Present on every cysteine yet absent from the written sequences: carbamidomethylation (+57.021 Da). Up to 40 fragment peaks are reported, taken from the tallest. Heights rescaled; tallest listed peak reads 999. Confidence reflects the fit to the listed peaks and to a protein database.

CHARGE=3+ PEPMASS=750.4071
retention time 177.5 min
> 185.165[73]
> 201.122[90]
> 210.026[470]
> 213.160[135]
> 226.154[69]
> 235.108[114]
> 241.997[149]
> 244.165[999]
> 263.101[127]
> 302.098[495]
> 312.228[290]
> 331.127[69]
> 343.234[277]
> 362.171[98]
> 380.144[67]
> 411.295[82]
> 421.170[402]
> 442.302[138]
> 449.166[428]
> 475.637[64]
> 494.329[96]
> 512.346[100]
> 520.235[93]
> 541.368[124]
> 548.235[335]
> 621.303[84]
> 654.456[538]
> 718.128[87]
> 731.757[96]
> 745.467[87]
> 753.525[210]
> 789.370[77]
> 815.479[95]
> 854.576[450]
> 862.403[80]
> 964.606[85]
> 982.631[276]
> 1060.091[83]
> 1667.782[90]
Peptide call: ADDFVLNSEYLQTVIVVVPK
Assignment confidence: firm, 99%
Lower-ranked matches: none found
Modifications: none | Precursor mass error: +0.2 ppm | Explained intensity: 77% | Bonds covered: 12 of 19 | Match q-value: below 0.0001 | Protein match: V-type proton ATPase subunit C (vha-11, Q9XXU9) | Protein positions: 174-193 | Organism: Caenorhabditis elegans
Fragment annotation: 244.165 y2; 343.234 y3; 442.302 y4; 541.368 y5; 654.456 y6; 753.525 y7; 854.576 y8; 982.631 y9; 302.098 b3; 449.166 b4; 548.235 b5; 862.403 b8; 226.154 y2-H2O; 421.170 a4; 185.165 internal VL-CO; 201.122 internal TV; 213.160 internal VL; 235.108 internal DF-CO; 263.101 internal DF; 312.228 internal VIV; 331.127 internal NSE; 362.171 internal DFV; 380.144 internal SEY; 411.295 internal VIVV

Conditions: Sample species: Caenorhabditis elegans. Sample details: material: whole worms; extract: tryptic digest of worm lysate. Proteins were proteolysed with trypsin. Instrument used: Q Exactive.